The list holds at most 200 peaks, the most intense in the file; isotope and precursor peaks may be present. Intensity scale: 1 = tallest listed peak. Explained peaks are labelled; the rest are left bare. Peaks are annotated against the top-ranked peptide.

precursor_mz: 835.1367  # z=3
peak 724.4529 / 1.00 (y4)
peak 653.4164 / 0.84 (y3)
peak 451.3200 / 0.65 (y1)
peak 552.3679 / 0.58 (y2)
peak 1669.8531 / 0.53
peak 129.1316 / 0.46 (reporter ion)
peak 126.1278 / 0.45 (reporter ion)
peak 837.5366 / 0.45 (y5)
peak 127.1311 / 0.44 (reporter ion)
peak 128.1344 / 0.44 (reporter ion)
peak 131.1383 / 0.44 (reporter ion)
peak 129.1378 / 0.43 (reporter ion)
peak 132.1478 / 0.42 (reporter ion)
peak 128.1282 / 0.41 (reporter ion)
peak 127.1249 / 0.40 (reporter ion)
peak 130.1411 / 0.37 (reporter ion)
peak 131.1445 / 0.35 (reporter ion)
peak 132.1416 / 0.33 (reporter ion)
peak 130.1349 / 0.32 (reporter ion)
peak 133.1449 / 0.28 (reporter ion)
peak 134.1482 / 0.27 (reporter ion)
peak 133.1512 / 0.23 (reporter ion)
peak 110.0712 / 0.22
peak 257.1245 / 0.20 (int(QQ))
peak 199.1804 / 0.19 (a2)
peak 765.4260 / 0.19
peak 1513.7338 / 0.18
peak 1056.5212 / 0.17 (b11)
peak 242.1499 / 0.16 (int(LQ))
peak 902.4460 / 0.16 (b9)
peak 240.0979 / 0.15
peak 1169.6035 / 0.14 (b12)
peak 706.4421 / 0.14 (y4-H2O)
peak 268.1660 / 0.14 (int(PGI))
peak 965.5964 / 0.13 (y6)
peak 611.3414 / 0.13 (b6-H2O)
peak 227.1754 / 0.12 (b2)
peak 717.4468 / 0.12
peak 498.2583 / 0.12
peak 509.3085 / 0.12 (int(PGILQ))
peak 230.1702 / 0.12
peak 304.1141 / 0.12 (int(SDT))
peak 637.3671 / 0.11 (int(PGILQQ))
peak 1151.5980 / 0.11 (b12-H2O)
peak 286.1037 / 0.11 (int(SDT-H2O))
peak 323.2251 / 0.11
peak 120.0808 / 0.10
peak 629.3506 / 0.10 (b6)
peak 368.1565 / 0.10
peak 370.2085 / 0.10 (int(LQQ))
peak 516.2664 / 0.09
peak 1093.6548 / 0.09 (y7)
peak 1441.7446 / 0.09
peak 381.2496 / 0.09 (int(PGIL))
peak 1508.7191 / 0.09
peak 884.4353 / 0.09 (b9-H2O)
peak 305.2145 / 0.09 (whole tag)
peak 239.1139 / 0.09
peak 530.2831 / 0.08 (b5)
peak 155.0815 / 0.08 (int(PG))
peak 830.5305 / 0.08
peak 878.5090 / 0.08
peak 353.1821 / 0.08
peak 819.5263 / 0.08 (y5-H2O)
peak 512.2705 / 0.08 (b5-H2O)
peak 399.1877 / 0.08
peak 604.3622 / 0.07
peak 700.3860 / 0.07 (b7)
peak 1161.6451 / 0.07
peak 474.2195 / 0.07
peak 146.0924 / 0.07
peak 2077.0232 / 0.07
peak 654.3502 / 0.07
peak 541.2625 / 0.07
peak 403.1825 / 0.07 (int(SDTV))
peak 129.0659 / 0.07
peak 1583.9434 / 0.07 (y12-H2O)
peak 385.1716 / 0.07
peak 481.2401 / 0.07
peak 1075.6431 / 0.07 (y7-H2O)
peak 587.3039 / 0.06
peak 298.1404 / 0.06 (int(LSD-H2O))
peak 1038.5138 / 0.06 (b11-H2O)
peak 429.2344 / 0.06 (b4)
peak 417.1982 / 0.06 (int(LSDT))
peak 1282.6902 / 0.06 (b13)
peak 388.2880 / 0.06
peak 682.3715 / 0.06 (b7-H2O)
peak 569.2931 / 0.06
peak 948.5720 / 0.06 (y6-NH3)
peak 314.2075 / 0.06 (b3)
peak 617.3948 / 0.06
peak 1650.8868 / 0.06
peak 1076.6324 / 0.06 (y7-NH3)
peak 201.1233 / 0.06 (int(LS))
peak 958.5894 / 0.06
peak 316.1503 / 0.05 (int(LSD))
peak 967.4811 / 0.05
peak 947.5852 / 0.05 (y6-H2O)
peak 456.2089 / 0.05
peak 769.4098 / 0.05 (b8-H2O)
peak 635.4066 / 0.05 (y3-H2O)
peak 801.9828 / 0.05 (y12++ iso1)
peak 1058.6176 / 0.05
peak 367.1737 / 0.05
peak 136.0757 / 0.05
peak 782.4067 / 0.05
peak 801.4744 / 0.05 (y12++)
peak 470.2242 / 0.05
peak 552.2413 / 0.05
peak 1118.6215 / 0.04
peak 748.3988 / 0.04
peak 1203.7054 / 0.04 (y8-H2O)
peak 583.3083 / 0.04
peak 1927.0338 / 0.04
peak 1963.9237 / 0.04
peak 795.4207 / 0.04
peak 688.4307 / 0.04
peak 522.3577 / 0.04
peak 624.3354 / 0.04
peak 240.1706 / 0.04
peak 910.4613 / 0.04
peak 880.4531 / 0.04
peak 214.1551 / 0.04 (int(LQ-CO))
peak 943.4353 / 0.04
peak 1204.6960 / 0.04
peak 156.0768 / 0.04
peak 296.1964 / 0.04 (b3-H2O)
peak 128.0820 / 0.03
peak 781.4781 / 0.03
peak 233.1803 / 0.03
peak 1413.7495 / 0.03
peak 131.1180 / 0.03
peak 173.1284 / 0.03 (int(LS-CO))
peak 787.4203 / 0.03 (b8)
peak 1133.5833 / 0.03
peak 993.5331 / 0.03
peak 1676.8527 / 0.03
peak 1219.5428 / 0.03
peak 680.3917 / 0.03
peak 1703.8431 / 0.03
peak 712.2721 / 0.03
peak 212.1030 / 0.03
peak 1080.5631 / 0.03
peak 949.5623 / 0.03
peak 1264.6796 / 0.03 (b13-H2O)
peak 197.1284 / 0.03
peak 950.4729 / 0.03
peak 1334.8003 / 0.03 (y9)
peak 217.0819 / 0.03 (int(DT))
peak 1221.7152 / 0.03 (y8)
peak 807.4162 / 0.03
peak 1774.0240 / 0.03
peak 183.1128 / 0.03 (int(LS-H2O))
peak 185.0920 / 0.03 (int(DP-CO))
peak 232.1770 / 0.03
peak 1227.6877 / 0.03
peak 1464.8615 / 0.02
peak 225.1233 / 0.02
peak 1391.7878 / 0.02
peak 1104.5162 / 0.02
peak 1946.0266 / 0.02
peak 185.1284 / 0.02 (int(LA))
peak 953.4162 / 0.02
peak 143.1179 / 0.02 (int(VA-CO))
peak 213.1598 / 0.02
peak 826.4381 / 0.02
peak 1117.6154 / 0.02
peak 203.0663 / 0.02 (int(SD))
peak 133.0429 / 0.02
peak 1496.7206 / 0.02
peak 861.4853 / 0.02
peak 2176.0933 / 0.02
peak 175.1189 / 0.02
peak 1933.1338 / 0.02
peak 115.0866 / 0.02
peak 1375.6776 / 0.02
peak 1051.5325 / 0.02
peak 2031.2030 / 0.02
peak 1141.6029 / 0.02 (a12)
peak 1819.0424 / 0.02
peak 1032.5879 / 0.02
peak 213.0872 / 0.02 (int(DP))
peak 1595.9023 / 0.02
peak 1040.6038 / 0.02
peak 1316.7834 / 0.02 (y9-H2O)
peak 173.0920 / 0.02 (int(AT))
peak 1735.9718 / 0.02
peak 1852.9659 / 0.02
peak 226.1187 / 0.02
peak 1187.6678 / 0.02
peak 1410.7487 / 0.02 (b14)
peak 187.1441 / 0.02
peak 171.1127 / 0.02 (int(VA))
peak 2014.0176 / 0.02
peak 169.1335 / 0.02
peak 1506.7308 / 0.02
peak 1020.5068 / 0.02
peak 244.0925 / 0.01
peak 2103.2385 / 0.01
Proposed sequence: LLSDTVASDPGILQQQLATTK[+304.2071] (prob. 0.99)
Modified residues: a TMTpro tag on K21; Precursor error: +0.7 ppm; Matched intensity: 71%; Cleavages seen: 18 of 20; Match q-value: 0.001; Observed mass: 2502.388 Da; Residues whose order the peaks leave open: P10-G11

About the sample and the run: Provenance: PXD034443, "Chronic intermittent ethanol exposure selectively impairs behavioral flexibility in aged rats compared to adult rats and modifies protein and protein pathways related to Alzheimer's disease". The sample was obtained from Rattus norvegicus. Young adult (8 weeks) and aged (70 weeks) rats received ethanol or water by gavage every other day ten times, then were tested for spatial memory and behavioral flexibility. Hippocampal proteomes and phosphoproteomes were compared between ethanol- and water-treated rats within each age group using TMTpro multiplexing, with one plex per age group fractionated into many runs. Sample details: material: hippocampus; time: young adult (8 weeks old at start); tmt mix: ethanol gavage and water gavage rats; fraction: 24. The digest was prepared with trypsin. MS used: Q Exactive HF.